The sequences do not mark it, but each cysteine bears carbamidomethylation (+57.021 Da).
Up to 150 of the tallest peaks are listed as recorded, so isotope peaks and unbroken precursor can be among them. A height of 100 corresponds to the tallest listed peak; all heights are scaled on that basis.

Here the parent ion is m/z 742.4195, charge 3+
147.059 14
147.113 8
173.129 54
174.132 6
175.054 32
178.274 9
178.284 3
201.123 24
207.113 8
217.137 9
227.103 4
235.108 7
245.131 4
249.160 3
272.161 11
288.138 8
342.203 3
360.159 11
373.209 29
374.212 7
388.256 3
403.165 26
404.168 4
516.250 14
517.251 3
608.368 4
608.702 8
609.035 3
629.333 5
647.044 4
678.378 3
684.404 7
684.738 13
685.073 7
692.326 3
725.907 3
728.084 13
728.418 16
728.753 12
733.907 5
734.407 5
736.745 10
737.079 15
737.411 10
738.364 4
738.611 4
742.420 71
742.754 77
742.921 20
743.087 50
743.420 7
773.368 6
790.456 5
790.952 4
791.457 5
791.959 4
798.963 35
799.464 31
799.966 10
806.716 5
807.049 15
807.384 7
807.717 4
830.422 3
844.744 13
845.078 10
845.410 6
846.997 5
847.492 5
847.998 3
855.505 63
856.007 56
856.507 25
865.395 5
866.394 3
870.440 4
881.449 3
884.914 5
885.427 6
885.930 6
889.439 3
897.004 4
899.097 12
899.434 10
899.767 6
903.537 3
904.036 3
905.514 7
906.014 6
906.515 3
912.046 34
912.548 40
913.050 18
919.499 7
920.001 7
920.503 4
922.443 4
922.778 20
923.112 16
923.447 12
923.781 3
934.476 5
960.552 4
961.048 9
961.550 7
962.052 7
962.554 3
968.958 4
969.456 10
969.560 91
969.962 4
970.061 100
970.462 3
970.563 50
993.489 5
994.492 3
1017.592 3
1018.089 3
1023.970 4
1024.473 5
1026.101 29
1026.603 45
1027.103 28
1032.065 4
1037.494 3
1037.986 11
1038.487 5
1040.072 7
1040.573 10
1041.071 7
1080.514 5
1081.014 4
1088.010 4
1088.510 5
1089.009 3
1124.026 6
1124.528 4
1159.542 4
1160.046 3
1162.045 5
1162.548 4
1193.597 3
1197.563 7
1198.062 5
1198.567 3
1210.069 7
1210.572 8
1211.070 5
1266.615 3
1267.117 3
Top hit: [+43.0058]-MIDLIIPRGSSQLVRDIQK
Confidence in the match: 40%
Competing matches: something else (60%)
Annotation: {"147.059": "a1", "147.113": "y1", "175.054": "b1", "288.138": "b2", "342.203": "internal IDL", "388.256": "y3", "403.165": "b3", "404.168": "b3 13C", "516.250": "b4", "517.251": "b4 13C", "608.368": "y16^3", "608.702": "y16^3 13C", "609.035": "y16^3 13C2", "629.333": "b5", "684.404": "y18^3", "684.738": "y18^3 13C", "685.073": "y18^3 13C2", "733.907": "y13-17^2", "734.407": "y13-17^2 13C", "736.745": "prec-17^3", "737.079": "prec-17^3 13C", "737.411": "prec-17^3 13C2", "742.420": "prec^3", "742.754": "prec^3 13C", "743.087": "prec^3 13C2", "743.420": "prec^3 13C3", "790.456": "y14-17^2", "790.952": "y14-17^2 13C", "791.457": "y14-17^2 13C2", "791.959": "y14-17^2 13C3", "798.963": "y14^2", "799.464": "y14^2 13C", "799.966": "y14^2 13C2", "846.997": "y15-17^2", "847.492": "y15-17^2 13C", "847.998": "y15-17^2 13C2", "855.505": "y15^2", "856.007": "y15^2 13C", "856.507": "y15^2 13C2", "903.537": "y16-17^2", "904.036": "y16-17^2 13C", "912.046": "y16^2", "912.548": "y16^2 13C", "913.050": "y16^2 13C2", "919.499": "b16^2", "920.001": "b16^2 13C", "920.503": "b16^2 13C2", "960.552": "y17-18^2", "961.048": "y17-17^2", "961.550": "y17-17^2 13C", "962.052": "y17-17^2 13C2", "962.554": "y17-17^2 13C3", "969.560": "y17^2", "970.061": "y17^2 13C", "970.563": "y17^2 13C2", "1017.592": "y18-17^2", "1018.089": "y18-17^2 13C", "1026.101": "y18^2", "1026.603": "y18^2 13C", "1027.103": "y18^2 13C2", "1040.072": "b18^2", "1040.573": "b18^2 13C", "1041.071": "b18^2 13C2"}

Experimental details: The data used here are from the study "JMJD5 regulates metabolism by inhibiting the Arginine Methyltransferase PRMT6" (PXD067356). Organisms in this study: Homo sapiens and Mus musculus. PAC digest on HILIC beads (KingFisher) with trypsin; nanoLC on 25 cm Aurora C18 column, 70 min gradient; Orbitrap Fusion Lumos, DIA mode (45 windows). The sample: genotype: JMJD5 catalytically dead mutant. Enzyme: trypsin. The fragmentation method was HCD, and the measurements were made on Orbitrap Fusion Lumos.